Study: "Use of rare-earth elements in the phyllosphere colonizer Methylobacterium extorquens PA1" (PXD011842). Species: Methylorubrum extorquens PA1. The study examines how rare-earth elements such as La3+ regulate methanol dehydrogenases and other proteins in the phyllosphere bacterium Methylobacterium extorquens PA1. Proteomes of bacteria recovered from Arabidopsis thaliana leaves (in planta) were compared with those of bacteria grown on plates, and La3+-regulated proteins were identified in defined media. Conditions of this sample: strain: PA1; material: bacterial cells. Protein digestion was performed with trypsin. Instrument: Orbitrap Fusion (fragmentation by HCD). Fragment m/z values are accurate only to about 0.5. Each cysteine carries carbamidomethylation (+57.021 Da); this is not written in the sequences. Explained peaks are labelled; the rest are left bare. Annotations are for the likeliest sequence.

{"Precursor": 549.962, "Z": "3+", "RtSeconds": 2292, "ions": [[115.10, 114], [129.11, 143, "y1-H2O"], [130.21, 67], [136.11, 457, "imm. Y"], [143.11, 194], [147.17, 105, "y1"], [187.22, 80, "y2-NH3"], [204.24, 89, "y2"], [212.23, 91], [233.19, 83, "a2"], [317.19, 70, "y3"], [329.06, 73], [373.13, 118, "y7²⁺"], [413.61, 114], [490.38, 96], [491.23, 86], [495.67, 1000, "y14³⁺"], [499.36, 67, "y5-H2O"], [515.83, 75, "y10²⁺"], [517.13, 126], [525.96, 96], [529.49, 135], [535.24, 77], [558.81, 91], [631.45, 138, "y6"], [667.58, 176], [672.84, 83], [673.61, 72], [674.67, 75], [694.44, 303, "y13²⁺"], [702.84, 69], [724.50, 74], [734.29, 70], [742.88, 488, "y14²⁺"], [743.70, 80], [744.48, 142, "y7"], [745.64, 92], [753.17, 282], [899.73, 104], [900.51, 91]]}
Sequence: YPNDKTGQINTVLGK (confident, 99%)
Elemental formula: C72H118N20O24 | Calculated monoisotopic mass: 1646.8628 Da | Intensity explained: 56% | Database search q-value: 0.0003